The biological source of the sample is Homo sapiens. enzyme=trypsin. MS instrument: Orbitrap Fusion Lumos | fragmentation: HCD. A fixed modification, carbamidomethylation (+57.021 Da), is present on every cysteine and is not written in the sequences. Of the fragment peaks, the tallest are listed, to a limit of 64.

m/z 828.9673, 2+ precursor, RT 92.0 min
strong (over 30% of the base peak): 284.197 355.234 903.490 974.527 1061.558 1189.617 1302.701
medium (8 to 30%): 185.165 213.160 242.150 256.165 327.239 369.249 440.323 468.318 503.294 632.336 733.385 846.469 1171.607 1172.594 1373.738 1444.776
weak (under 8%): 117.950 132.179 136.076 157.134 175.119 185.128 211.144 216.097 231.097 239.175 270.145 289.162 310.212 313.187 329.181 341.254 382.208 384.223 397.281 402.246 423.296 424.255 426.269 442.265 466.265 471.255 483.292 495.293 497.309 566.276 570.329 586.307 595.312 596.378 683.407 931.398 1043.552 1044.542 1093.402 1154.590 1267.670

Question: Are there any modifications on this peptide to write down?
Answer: No, none to report.

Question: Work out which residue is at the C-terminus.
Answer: It is arginine (R).

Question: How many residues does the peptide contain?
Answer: 16 residues.

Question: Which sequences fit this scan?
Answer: LVAAIQSAGLTETLNR
Assignment confidence: very high

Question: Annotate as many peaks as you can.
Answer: {"int(AI-28)": 157.134, "y1": 175.119, "int(AI)": 185.128, "a2": 185.165, "b2": 213.160, "int(QS)": 216.097, "int(TE)": 231.097, "int(IQ)": 242.150, "int(AAI)": 256.165, "b3": 284.197, "y2": 289.162, "int(AIQ)": 313.187, "a4": 327.239, "int(IQS)": 329.181, "b4": 355.234, "int(AAIQ)": 384.223, "y3": 402.246, "a5": 440.323, "b5": 468.318, "y4": 503.294, "y11-18^2": 586.307, "y11^2": 595.312, "b6": 596.378, "y5": 632.336, "b7": 683.407, "y6": 733.385, "y7": 846.469, "y8": 903.490, "y9": 974.527, "y10-18": 1043.552, "y10-17": 1044.542, "y10": 1061.558, "y11-18": 1171.607, "y11-17": 1172.594, "y11": 1189.617, "y12": 1302.701, "y13": 1373.738, "y14": 1444.776}

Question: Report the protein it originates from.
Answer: Transforming growth factor-beta-induced protein ig-h3 (TGFBI, Q15582), residues 518 to 533.

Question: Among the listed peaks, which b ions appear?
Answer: b2, b3, b4, b5, b6 and b7.

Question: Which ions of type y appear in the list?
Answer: y1, y2, y3, y4, y5, y6, y7, y8, y9, y10, y11, y12, y13 and y14.

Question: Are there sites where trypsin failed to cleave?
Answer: Zero.